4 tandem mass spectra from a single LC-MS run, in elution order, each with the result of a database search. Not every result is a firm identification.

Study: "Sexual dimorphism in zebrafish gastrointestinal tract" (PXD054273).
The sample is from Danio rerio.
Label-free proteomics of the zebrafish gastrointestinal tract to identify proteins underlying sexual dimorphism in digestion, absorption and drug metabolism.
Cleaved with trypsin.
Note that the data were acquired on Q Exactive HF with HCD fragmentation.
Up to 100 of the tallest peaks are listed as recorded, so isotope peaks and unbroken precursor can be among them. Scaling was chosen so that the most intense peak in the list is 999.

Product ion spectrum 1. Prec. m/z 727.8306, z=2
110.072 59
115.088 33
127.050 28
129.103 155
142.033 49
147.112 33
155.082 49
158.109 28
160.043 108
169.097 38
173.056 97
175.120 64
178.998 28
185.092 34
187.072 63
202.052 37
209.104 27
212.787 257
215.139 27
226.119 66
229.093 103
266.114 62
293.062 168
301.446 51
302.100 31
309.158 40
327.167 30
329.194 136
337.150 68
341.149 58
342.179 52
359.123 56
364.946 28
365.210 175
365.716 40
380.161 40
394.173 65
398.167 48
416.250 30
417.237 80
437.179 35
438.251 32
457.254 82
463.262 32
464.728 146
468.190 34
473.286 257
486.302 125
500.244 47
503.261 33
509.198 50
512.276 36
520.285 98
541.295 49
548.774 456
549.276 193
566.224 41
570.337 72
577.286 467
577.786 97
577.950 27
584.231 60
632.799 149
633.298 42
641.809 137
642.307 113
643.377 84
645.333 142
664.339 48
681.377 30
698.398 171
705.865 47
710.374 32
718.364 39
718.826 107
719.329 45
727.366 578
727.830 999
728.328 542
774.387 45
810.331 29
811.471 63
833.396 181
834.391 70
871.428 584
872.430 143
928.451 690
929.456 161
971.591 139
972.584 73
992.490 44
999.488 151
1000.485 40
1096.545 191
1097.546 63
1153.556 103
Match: GDEGPAGPEGDKGP(+15.99)R - fair, 70% or another sequence or form - speculative, 30%
Assignments:
155.082 internal GP
169.097 internal PA
173.056 b2+
175.120 y1+
187.072 internal EG
226.119 internal GPA
302.100 b3+
341.149 internal GPEG
359.123 b4+
464.728 y9++
473.286 y4+
500.244 y10++
509.198 b6-H2O+
548.774 y11++
549.276 y11++ 13C
566.224 b7-H2O+
577.286 y12++
577.786 y12++ 13C
584.231 b7+
632.799 y13-H2O++
633.298 y13-H2O++ 13C
641.809 y13++
642.307 y13++ 13C
645.333 y6+
718.826 precursor-H2O++
719.329 precursor-H2O++ 13C
727.830 precursor++
728.328 precursor++ 13C
774.387 y7+
810.331 b9+
871.428 y8+
872.430 y8+ 13C
928.451 y9+
929.456 y9+ 13C
999.488 y10+
1000.485 y10+ 13C
1096.545 y11+
1097.546 y11+ 13C
1153.556 y12+

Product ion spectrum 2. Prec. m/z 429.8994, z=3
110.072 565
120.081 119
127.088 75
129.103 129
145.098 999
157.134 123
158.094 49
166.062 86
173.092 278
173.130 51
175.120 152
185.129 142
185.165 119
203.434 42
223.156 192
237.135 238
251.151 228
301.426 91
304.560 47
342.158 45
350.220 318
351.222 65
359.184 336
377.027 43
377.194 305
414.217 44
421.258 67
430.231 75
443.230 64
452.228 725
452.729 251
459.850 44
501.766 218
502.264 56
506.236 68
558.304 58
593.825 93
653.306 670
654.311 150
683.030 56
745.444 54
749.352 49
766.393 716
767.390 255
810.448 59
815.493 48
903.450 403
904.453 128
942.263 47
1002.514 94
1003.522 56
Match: TAIVHLFEW(+15.99)R - good, 90%
Bonds covered: 9 of 9; Species: Danio rerio
Assignments:
110.072 H immonium
120.081 F immonium
145.098 a2+
157.134 internal AI-CO
158.094 y1-NH3+
173.092 b2+
175.120 y1+
185.129 internal AI
223.156 internal HL-CO
237.135 internal VH
251.151 internal HL
350.220 internal IVH
351.222 internal IVH 13C
359.184 y2-H2O+
377.194 y2+
421.258 internal AIVH
452.228 y6++
452.729 y6++ 13C
501.766 y7++
502.264 y7++ 13C
506.236 y3+
558.304 y8++
593.825 y9++
653.306 y4+
654.311 y4+ 13C
766.393 y5+
767.390 y5+ 13C
903.450 y6+
904.453 y6+ 13C
1002.514 y7+
1003.522 y7+ 13C

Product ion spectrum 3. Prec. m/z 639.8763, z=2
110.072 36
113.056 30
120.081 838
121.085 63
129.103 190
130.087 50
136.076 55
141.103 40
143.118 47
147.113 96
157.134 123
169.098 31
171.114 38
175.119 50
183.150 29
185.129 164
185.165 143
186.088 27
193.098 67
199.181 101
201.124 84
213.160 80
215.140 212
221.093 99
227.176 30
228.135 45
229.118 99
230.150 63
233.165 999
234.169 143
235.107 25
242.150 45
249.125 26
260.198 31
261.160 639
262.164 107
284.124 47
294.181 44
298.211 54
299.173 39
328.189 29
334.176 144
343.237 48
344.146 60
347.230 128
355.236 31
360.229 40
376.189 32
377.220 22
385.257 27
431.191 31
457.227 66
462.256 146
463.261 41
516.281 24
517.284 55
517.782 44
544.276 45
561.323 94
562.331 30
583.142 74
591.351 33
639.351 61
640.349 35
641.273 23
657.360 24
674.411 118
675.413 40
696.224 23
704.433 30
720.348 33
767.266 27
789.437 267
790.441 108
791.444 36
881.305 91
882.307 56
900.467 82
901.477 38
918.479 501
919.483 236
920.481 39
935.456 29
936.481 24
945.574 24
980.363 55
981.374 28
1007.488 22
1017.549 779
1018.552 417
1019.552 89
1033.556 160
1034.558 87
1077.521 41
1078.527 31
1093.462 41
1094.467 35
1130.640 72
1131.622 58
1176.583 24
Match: GYLLQIFTKPV - fair, 75% or another sequence or form - speculative, 25%
Assignments:
120.081 F immonium
121.085 F immonium 13C
136.076 Y immonium
193.098 a2+
215.140 y2+
221.093 b2+
334.176 b3+
343.237 y3+
591.351 y5+
704.433 y6+
945.574 y8+

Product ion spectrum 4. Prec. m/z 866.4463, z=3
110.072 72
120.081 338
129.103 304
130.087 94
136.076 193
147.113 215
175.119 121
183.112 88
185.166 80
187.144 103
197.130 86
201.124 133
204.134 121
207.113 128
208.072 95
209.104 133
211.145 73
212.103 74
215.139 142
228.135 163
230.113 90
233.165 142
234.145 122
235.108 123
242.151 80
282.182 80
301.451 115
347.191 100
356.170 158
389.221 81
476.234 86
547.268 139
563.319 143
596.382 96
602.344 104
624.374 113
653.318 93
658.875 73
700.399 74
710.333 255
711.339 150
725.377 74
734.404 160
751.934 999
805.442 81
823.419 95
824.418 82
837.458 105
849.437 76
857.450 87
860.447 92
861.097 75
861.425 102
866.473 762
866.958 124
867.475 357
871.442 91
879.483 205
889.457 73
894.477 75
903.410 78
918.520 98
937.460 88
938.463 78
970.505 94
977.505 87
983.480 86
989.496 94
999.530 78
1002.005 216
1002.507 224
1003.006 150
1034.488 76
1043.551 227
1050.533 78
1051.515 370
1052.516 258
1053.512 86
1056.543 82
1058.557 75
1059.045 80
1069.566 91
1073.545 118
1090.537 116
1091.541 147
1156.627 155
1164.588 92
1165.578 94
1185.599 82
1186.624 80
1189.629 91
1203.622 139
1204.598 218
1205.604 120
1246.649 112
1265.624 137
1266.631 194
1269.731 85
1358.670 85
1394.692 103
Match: IDKVQFEETIQTLNNLYAEAEK at M+1 - firm, 98%
Bonds covered: 13 of 21; Species: Danio rerio
Assignments:
120.081 F immonium
129.103 y1-H2O+
130.087 y1-NH3+
136.076 Y immonium
147.113 y1+
201.124 a2+
347.191 y3+
476.234 y4+
547.268 y5+
710.333 y6+
711.339 y6+ 13C
823.419 y7+
824.418 y7+ 13C
860.447 b7+
937.460 y8+
938.463 y8+ 13C
989.496 b8+
1090.537 b9+
1091.541 b9+ 13C
1164.588 y10+
1185.599 b10-H2O+
1203.622 b10+
1265.624 y11+
1266.631 y11+ 13C